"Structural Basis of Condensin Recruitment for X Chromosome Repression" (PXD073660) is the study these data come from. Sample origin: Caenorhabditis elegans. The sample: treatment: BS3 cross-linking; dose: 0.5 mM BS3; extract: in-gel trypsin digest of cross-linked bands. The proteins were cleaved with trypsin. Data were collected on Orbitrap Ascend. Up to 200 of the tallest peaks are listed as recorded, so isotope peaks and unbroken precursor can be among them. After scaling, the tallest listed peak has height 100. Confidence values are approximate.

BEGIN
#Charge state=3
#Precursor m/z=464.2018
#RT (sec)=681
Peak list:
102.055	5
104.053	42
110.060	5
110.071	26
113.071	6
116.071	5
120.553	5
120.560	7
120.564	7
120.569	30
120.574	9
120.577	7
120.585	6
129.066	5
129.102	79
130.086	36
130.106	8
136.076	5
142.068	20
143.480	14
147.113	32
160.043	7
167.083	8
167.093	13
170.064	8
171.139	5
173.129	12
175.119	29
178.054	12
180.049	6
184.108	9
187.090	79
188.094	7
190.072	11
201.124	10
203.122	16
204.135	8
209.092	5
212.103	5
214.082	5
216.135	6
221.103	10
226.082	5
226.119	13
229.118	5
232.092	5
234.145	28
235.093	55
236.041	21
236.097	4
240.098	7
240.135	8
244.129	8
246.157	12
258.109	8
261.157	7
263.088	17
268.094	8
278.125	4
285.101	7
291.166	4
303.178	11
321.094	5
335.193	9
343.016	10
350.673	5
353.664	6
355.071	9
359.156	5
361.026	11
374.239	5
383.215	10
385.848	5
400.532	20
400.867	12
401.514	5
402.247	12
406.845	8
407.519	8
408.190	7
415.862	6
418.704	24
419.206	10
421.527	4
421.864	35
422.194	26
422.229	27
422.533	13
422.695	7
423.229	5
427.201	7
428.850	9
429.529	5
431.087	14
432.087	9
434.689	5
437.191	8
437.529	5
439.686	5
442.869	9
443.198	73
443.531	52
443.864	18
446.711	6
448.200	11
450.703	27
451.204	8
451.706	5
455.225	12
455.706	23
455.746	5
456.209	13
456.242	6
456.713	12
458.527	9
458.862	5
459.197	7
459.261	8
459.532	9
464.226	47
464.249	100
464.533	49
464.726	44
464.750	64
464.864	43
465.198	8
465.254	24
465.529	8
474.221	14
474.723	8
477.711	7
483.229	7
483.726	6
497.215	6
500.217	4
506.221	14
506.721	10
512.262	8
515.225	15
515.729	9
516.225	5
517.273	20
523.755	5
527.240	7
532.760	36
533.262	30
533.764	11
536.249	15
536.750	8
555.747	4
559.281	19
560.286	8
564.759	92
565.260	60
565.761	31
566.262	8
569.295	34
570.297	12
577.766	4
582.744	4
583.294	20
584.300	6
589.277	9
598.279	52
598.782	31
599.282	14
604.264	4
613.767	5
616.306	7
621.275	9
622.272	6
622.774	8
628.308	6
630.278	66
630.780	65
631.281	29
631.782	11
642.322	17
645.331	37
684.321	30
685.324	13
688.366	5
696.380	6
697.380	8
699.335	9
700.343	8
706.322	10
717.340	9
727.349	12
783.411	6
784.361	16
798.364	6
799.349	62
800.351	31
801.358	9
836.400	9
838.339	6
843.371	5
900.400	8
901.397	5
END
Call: MMVEH[Carbamidomethyl]M[Oxidation]HSTSK [85%] or something unlisted [15%]
Modified residues: carbamidomethylation on H5 and oxidation on M6
Calculated monoisotopic mass: 1389.5839 Da
Mass error: -0.3 ppm
Explained intensity: 37%
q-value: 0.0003
Protein match: Condensin complex subunit 1 (dpy-28, Q9U2M1)
Location: 1377-1387
Protein's organism: Caenorhabditis elegans
Order not shown by the fragments: none
Fragment annotation:
147.113: y1
234.145: y2
335.193: y3
422.229: y4
559.281: y5
706.322: y6
353.664: y6++
900.400: y7
450.703: y7++
515.225: y8++
564.759: y9++
630.278: y10++
263.088: b2
129.102: y1-H2O
130.086: y1-NH3
216.135: y2-H2O
642.322: y6-CH4SO
836.400: y7-CH4SO
418.704: y7-CH4SO++
483.229: y8-CH4SO++
506.221: y8-H2O++
532.760: y9-CH4SO++
598.279: y10-CH4SO++
621.275: y10-H2O++
235.093: a2
442.869: parent-CH4SO+++
458.527: parent-NH3+++
102.055: immonium E
104.053: immonium M
110.071: immonium H
130.106: y1-H2O isotope
236.097: a2 isotope
419.206: y7-CH4SO++ isotope
423.229: y4 isotope
451.204: y7++ isotope
451.706: y7++ 2nd isotope
458.862: parent-NH3+++ isotope
459.197: parent-NH3+++ 2nd isotope
459.532: parent-NH3+++ 3rd isotope
483.726: y8-CH4SO++ isotope
506.721: y8-H2O++ isotope
515.729: y8++ isotope
533.262: y9-CH4SO++ isotope
533.764: y9-CH4SO++ 2nd isotope
560.286: y5 isotope
565.260: y9++ isotope
565.761: y9++ 2nd isotope
566.262: y9++ 3rd isotope
598.782: y10-CH4SO++ isotope
599.282: y10-CH4SO++ 2nd isotope
630.780: y10++ isotope
631.281: y10++ 2nd isotope
631.782: y10++ 3rd isotope
901.397: y7 isotope